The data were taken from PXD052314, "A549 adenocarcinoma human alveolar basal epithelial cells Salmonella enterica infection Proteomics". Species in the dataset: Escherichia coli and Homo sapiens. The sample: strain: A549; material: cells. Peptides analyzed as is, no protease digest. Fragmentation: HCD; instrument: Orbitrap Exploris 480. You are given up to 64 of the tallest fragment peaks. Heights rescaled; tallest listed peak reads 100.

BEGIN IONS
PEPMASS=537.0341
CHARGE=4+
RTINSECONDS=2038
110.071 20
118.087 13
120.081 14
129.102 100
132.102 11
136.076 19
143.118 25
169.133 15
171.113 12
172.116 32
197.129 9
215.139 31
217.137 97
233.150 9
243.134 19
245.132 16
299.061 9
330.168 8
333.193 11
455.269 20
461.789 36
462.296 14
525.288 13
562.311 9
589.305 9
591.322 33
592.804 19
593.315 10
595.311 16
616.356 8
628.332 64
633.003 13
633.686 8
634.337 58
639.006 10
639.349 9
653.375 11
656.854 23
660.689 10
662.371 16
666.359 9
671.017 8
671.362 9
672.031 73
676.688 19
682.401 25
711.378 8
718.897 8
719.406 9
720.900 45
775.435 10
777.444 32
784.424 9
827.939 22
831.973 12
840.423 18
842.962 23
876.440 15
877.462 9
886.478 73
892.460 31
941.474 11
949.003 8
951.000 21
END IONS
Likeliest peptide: MLESMIKKPRPTRAEGSDV - firm, 99%
Mods: none; Chemical formula: C90H157N27O29S2; Theoretical neutral mass: 2144.1082 Da; Intensity explained: 44%; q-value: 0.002; Order not fixed by the main ion series: P9-D18
Peaks accounted for:
- y1, 118.087
- int LE-CO, 215.139
- a2, 217.137
- int LE, 243.134
- b2, 245.132
- int LES, 330.168
- y15+++, 562.311
- y16+++, 591.322
- y11++, 592.804
- y17+++, 634.337
- y12++, 656.854
- y18+++, 672.031
- b18+++, 676.688
- y13++, 720.900
- y14++, 777.444
- y15++, 842.962
- y16++, 886.478
- y17++, 951.000